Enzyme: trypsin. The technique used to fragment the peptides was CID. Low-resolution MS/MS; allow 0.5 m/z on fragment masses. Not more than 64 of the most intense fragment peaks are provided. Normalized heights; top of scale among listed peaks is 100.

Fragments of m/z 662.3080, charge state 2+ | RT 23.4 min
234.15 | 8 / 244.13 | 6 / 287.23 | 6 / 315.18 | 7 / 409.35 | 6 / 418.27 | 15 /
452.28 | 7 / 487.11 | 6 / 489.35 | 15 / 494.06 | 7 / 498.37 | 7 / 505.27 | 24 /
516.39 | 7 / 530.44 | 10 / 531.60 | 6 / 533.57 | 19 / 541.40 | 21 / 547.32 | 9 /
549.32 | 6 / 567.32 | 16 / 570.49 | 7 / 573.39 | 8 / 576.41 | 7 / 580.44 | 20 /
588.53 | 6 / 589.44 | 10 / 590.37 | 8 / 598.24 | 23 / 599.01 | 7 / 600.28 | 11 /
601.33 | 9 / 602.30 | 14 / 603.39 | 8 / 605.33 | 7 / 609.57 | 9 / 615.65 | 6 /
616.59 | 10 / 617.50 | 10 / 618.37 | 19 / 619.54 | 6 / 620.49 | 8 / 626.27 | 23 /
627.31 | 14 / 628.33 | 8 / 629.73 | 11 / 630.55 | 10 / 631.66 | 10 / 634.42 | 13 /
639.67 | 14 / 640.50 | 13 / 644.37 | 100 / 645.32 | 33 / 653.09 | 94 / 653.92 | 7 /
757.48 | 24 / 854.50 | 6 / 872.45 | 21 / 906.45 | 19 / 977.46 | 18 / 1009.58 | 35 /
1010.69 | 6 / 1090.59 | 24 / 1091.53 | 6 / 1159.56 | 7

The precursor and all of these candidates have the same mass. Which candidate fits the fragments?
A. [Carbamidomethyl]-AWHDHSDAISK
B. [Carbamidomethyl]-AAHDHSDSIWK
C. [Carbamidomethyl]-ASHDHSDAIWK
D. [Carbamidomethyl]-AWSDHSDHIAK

A fits best. Looking at matched b and y ions, we get 17 for A, 6 for B, 3 for C and 6 for D.

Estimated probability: 90%
Annotation:
y2: 234.15
a2: 287.23
b2: 315.18
y4: 418.27
b3: 452.28
b8++: 489.35
y9++: 505.27
y5-NH3: 516.39
b4-H2O: 549.32
b4: 567.32
b10++ or y10-H2O++: 589.44
y6: 620.49
precursor-H2O++: 653.09
y7: 757.48
y8-H2O: 854.50
y8: 872.45
b7: 906.45
b8: 977.46
y9: 1009.58
y9 M+1: 1010.69
b9: 1090.59
b9 M+1: 1091.53
b10-H2O: 1159.56